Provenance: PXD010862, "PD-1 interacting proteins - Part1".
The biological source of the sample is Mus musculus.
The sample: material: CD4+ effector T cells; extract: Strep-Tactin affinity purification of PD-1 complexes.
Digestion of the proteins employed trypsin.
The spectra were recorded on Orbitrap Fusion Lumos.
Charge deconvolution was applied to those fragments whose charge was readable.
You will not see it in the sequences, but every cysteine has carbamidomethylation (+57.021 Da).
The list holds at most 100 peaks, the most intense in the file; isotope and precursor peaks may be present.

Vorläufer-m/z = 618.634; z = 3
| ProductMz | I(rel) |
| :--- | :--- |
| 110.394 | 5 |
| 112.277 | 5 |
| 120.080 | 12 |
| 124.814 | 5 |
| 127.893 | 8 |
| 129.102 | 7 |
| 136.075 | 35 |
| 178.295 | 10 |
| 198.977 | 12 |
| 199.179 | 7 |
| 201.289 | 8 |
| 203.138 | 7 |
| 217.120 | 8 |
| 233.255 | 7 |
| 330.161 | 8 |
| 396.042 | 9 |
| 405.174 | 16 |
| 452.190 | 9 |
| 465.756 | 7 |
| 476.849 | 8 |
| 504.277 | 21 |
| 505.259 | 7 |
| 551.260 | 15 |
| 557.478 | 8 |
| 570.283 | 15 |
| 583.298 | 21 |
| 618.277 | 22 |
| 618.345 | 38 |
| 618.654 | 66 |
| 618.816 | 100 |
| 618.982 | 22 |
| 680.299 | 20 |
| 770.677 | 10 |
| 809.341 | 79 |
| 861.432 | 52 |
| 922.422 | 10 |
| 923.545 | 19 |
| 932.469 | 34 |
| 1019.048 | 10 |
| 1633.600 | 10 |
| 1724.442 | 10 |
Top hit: HS[Formyl]QAVEELADQLEQTK, outside chance
Neutral mass: 1852.880 Da
Explained peaks: 505.259 y4, 861.432 y7, 932.469 y8, 452.190 b4, 551.260 b5, 680.299 b6, 809.341 b7, 405.174 b7++, 922.422 b8, 129.102 y1-H2O